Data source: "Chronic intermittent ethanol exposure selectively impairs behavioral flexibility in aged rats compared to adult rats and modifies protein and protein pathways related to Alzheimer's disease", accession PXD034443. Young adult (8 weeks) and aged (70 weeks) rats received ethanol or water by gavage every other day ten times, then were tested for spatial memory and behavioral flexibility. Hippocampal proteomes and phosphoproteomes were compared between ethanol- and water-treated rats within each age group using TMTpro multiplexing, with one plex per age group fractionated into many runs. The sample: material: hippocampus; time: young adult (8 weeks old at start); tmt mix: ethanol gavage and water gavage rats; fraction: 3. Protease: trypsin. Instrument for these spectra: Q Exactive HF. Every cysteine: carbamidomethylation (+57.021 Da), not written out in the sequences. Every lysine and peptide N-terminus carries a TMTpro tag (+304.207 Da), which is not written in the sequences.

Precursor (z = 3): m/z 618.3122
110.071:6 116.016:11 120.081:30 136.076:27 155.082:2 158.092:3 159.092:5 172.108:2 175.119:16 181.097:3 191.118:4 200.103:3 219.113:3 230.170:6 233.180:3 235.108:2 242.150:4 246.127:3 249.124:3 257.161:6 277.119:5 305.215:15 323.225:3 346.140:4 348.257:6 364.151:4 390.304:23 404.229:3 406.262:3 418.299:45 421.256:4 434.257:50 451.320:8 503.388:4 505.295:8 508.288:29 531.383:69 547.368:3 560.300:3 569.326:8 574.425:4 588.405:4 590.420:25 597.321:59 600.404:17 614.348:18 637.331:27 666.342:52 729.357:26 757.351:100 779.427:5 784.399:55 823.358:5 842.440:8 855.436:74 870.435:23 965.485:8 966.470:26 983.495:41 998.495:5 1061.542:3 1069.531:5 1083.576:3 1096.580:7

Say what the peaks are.
175.119: y1 +R; 421.256: y3 +FV; 508.288: y4 +S; 637.331: y5 +E; 784.399: y6 +F; 855.436: y7 +A; 983.495: y8 +Q; 1096.580: y9 +I; 434.257: b1 +E; 597.321: b2 +Y; 757.351: b3 +C; 870.435: b4 +I; 998.495: b5 +Q; 1069.531: b6 +A; 158.092: y1-17; 257.161: y2-17; 404.229: y3-17; 965.485: y8-18; 966.470: y8-17; 406.262: a1; 569.326: a2; 729.357: a3; 842.440: a4; 172.108: internal QA-28; 191.118: internal AF-28; 200.103: internal QA; 219.113: internal AF; 235.108: internal SF; 242.150: internal IQ; 249.124: internal FE-28; 277.119: internal FE; 346.140: internal FES-18; 364.151: internal FES; 120.081: immonium F; 136.076: immonium Y; 305.215: tag ion

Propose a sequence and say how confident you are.
1) EYCIQAFESFVR, secure

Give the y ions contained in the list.
y1, y3, y4, y5, y6, y7, y8 and y9.

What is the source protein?
Cullin-associated NEDD8-dissociated protein 1 (Cand1, P97536), residues 273 to 284.

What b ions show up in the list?
b1, b2, b3, b4, b5 and b6.